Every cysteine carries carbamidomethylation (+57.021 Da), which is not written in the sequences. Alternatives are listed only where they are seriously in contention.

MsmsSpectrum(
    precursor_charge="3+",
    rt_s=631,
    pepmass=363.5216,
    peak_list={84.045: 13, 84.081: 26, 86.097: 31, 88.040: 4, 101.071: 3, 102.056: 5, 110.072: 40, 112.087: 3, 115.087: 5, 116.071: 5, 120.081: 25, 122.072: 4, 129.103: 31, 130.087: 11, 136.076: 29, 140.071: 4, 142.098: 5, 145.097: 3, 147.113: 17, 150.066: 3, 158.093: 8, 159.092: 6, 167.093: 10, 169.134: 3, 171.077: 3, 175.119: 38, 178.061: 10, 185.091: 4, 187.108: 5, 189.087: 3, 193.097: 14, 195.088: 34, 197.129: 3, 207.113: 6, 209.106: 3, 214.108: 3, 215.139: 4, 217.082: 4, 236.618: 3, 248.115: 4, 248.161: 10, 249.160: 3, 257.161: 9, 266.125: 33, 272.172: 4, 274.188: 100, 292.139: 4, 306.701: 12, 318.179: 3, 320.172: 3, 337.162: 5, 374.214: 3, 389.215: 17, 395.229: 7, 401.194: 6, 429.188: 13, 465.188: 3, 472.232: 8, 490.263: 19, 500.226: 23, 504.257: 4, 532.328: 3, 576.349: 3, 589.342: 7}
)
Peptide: GHAYAVTDVR
Probability correct: 99%
Also possible: n/a
Theoretical neutral mass: 1087.5411 Da | Mass error: +1.8 ppm | Backbone bonds with an ion: 8 of 9 | Source protein: Calpain-5 (Capn5, O08688) | Location: 251-260 | Species: Mus musculus | Residues the ladder does not order: G1-H2
Fragment annotation: 88.040: imm D, 110.072: imm H, 112.087: imm R-NH3, 136.076: imm Y, 158.093: y1-NH3, 167.093: a2, 175.119: y1, 189.087: internal-TD-CO, 195.088: b2, 209.106: internal-HA, 217.082: internal-TD, 248.115: b3-H2O, 257.161: y2-NH3, 266.125: b3, 274.188: y2, 389.215: y3, 401.194: a4, 429.188: b4, 472.232: a5, 490.263: y4, 500.226: b5

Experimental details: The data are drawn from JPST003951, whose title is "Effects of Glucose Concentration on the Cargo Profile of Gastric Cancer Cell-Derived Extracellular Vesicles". Species: Mus musculus. The sample: strain: GAN-KP gastric cancer cells; material: extracellular vesicles from conditioned medium. Enzyme used for proteolysis: trypsin. Instrument used: Q Exactive.